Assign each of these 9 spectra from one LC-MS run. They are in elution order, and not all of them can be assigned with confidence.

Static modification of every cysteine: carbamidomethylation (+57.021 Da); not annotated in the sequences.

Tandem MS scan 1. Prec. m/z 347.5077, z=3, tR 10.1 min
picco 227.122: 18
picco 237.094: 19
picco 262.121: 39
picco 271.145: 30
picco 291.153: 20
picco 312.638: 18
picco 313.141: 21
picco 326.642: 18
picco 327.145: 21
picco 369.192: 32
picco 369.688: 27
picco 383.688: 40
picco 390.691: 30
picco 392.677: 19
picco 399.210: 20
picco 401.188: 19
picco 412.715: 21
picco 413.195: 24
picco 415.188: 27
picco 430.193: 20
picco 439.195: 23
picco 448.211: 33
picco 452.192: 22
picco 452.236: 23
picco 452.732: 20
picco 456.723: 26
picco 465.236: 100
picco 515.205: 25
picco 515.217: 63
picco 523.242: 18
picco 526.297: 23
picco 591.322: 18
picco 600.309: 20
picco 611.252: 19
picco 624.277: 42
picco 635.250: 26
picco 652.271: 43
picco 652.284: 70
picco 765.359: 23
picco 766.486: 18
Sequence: none found
Measured neutral mass: 1039.501 Da

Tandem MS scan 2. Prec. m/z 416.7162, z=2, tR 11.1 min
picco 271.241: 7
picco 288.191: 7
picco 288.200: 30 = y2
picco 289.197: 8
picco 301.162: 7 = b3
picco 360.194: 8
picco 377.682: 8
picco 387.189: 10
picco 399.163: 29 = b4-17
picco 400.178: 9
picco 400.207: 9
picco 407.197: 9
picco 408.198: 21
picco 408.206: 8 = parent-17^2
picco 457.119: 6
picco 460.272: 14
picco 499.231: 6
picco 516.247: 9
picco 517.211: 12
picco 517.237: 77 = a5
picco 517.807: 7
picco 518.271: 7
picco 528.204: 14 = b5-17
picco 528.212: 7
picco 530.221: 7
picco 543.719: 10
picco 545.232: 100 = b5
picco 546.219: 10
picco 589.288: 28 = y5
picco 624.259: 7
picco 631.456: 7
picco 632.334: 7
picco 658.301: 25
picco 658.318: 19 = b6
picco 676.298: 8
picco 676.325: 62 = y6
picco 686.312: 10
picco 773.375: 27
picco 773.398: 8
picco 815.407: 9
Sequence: RSGDELR
Estimated probability: 80%
Alternatives: none of these, probability 20%
Measured neutral mass: 831.418 Da

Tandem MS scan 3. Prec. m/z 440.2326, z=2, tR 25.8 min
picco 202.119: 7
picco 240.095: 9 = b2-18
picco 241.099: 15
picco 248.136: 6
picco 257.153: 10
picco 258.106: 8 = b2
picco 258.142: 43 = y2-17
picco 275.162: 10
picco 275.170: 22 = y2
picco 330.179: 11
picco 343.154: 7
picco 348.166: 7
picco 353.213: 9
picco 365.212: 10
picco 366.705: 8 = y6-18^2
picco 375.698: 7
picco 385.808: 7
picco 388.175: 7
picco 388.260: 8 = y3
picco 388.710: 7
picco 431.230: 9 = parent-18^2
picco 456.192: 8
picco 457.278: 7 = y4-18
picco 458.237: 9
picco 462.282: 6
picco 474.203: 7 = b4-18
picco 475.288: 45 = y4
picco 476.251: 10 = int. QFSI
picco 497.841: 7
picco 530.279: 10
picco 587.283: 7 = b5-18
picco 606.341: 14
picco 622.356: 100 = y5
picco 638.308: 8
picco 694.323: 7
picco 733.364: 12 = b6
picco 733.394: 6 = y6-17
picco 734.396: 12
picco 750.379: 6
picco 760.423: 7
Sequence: EQFSIQK
Estimated probability: 85%
Alternatives: none of these, probability 15%
Modified residues: none
Matched intensity: 59%
Backbone bonds with an ion: 5 of 6
Species: Candidatus Lokiarchaeum
Measured neutral mass: 878.451 Da

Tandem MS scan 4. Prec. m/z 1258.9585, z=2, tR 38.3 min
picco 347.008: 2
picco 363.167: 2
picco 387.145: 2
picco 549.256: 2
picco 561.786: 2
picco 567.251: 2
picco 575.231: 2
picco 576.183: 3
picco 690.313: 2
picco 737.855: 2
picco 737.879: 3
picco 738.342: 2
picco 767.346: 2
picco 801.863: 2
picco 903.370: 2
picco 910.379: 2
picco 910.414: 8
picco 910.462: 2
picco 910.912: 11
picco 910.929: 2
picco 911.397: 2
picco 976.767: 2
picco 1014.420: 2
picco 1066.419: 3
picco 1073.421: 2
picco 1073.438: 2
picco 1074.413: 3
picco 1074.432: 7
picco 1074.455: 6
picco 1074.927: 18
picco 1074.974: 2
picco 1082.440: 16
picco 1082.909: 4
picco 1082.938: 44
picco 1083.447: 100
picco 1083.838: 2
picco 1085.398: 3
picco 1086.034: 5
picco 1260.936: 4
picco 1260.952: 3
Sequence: no confident match
Measured neutral mass: 2515.902 Da

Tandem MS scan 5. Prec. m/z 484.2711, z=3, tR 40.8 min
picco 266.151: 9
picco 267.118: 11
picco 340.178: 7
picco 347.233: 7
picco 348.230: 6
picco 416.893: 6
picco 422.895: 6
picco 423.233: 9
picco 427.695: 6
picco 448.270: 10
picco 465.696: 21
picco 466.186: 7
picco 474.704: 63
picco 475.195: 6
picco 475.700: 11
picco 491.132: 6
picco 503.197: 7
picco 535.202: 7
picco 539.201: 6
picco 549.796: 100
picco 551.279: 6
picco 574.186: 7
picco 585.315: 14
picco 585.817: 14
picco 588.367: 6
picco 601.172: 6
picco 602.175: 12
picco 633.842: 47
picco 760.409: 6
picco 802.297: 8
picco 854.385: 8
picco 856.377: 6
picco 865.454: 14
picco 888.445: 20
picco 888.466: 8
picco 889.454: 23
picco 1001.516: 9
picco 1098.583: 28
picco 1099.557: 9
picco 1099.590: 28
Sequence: unassigned
Measured neutral mass: 1449.791 Da

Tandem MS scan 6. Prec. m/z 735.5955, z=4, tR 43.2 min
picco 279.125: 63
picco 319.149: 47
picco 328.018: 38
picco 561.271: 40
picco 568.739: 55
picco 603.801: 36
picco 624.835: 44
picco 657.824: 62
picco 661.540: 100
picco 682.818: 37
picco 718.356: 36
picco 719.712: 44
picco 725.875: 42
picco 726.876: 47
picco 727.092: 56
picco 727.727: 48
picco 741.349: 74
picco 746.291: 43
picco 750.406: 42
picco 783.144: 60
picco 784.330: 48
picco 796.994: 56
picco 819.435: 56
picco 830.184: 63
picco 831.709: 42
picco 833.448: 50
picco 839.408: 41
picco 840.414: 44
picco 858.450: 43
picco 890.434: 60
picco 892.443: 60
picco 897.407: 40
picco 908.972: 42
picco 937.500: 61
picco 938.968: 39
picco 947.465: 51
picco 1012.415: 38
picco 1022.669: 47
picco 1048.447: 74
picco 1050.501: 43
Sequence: no confident match
Measured neutral mass: 2938.353 Da

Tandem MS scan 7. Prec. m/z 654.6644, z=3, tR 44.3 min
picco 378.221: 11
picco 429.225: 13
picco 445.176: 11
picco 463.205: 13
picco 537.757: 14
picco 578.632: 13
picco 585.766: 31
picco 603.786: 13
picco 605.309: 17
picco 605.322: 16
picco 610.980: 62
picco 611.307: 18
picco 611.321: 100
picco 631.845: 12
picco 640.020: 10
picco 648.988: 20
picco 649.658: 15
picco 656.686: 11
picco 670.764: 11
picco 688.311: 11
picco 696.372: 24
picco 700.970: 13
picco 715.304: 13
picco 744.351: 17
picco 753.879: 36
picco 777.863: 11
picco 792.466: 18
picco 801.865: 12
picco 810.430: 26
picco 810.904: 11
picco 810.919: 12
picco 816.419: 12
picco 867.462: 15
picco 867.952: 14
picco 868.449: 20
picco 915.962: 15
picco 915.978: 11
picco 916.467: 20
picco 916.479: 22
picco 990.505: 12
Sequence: no peptide assigned
Measured neutral mass: 1960.971 Da

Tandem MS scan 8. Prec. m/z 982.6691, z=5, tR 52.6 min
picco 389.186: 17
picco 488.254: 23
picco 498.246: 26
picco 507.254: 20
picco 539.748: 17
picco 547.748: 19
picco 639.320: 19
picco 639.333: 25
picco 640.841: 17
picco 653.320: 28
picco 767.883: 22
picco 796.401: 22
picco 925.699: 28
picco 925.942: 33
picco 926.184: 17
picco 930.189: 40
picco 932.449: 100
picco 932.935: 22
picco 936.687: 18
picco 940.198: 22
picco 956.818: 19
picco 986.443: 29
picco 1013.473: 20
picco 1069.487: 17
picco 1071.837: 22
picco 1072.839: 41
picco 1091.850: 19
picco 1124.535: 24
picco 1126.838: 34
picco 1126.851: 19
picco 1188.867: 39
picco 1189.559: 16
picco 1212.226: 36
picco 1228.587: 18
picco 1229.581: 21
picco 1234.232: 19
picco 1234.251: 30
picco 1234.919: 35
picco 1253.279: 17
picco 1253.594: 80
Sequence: not identified
Measured neutral mass: 4908.309 Da

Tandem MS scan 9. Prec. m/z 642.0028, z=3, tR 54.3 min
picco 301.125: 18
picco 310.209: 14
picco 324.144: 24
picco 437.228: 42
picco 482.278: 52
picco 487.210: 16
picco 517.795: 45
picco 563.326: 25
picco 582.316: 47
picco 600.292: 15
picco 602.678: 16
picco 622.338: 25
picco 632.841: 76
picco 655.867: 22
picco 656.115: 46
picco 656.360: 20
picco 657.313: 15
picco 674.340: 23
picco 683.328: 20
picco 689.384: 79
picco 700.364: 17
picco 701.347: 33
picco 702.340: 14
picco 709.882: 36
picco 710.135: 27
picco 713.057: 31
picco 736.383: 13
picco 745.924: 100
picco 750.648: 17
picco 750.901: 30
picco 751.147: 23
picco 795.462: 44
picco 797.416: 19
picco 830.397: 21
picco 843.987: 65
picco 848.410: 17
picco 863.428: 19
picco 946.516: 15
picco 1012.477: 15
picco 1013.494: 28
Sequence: not identified
Measured neutral mass: 1922.987 Da

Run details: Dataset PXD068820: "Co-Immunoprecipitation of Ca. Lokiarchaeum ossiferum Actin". Source species: Candidatus Lokiarchaeum ossiferum. Mild formaldehyde crosslinking, detergent lysis, anti-Lokiactin or IgG magnetic-bead IP; on-bead LysC/trypsin digestion, C18 StageTips; nanoLC (Aurora C18, 60 min gradient) on timsTOF HT in DDA-PASEF mode; FragPipe label-free quantification. Recorded for this sample: material: formaldehyde-crosslinked cell lysate; treatment: anti-Lokiactin antibody pull-down; extract: immunoprecipitation, on-bead digest. The proteins were cleaved with trypsin. Spectra were acquired on timsTOF HT.